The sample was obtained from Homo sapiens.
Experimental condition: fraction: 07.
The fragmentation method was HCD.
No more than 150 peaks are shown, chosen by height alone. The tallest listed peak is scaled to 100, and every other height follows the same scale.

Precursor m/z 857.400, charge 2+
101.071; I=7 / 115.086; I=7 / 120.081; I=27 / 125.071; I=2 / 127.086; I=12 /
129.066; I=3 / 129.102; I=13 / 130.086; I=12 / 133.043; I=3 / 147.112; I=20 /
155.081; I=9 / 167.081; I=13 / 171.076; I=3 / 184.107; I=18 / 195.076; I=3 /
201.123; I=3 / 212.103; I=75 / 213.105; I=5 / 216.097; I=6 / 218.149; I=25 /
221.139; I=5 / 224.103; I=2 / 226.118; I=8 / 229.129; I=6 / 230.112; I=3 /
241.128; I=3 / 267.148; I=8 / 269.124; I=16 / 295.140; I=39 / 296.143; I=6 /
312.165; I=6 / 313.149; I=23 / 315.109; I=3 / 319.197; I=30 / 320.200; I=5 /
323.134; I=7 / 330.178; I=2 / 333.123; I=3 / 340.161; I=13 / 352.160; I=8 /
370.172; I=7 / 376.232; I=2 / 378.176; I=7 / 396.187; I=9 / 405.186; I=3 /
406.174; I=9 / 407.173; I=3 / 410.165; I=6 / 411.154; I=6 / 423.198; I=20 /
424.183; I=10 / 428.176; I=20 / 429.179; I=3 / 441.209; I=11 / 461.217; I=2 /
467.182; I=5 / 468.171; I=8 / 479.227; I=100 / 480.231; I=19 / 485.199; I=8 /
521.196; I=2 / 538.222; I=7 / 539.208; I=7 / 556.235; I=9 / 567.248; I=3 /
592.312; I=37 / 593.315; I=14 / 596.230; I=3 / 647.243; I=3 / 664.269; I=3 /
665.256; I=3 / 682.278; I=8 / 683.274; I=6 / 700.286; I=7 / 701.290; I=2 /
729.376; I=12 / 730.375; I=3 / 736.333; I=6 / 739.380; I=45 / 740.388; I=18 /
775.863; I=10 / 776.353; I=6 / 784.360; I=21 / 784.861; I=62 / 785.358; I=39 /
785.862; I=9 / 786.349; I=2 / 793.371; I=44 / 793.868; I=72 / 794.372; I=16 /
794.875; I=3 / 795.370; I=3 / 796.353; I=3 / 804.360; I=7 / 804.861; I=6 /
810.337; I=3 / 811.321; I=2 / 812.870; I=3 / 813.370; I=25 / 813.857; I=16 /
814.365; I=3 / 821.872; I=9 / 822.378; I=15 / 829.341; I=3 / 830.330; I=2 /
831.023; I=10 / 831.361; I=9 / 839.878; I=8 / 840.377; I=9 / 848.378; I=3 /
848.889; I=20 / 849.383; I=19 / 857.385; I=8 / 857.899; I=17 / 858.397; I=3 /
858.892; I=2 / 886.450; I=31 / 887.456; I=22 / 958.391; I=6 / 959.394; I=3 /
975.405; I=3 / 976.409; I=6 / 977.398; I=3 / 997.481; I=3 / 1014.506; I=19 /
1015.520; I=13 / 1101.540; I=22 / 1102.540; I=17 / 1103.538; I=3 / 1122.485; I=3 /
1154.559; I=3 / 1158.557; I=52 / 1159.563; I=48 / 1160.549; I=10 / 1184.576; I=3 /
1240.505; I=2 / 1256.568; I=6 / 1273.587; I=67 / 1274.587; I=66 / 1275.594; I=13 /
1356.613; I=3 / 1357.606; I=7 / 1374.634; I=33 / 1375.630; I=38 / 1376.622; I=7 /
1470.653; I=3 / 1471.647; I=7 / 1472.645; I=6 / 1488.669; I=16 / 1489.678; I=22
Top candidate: AGPNTN[Deamidated]GSQFFIC[Carbamidomethyl]TAK
Confidence: 99%
Formula: C74H112N20O25S | Bond coverage: 15 of 15 | Neutral mass: 1712.785 Da | Residues whose order the peaks leave open: none
Peak annotations: {"101.071": "a2", "120.081": "imm(F)", "127.086": "int(GP-CO)", "129.066": "b2", "129.102": "y1-H2O", "130.086": "y1-NH3", "133.043": "imm(C(cam))", "147.112": "y1", "155.081": "int(GP)", "184.107": "int(PN-CO)", "201.123": "y2-NH3", "212.103": "int(PN)", "213.105": "int(PN) M+1", "216.097": "int(NT)", "218.149": "y2", "226.118": "b3", "269.124": "int(GPN)", "295.140": "int(PNT-H2O)", "296.143": "int(PNT-H2O) M+1", "312.165": "a4", "313.149": "int(PNT)", "315.109": "int(C[Carbamidomethyl]TA-H2O)", "319.197": "y3", "320.200": "y3 M+1", "323.134": "b4-NH3", "333.123": "int(C[Carbamidomethyl]TA)", "340.161": "b4", "370.172": "int(GPNT)", "423.198": "b5-H2O", "424.183": "b5-NH3", "428.176": "int(PNTN[Deamidated])", "429.179": "int(PNTN[Deamidated]) M+1", "441.209": "b5", "461.217": "y4-H2O", "479.227": "y4", "480.231": "y4 M+1", "485.199": "int(PNTN[Deamidated]G)", "538.222": "b6-H2O", "539.208": "b6-NH3", "556.235": "b6", "592.312": "y5", "593.315": "y5 M+1", "596.230": "b7-NH3", "682.278": "b8-H2O", "700.286": "b8", "701.290": "b8 M+1", "736.333": "y13-NH3²⁺", "739.380": "y6", "740.388": "y6 M+1", "784.360": "y14-H2O²⁺", "784.861": "y14-NH3²⁺", "785.358": "y14-NH3²⁺ M+1", "785.862": "y14-NH3²⁺ M+2", "793.371": "y14²⁺", "793.868": "y14²⁺ M+1", "794.372": "y14²⁺ M+2", "794.875": "y14²⁺ M+3", "810.337": "b9-H2O", "811.321": "b9-NH3", "812.870": "y15-H2O²⁺", "813.370": "y15-NH3²⁺", "821.872": "y15²⁺", "822.378": "y15²⁺ M+1", "848.889": "p-NH3²⁺", "849.383": "p-NH3²⁺ M+1", "886.450": "y7", "887.456": "y7 M+1", "958.391": "b10-NH3", "959.394": "b10-NH3 M+1", "997.481": "y8-NH3", "1014.506": "y8", "1101.540": "y9", "1102.540": "y9 M+1", "1103.538": "y9 M+2", "1122.485": "b11", "1158.557": "y10", "1159.563": "y10 M+1", "1256.568": "y11-NH3", "1273.587": "y11", "1274.587": "y11 M+1", "1275.594": "y11 M+2", "1356.613": "y12-H2O", "1357.606": "y12-NH3", "1374.634": "y12", "1375.630": "y12 M+1", "1376.622": "y12 M+2", "1470.653": "y13-H2O", "1471.647": "y13-NH3", "1472.645": "y13-NH3 M+1", "1488.669": "y13", "1489.678": "y13 M+1"}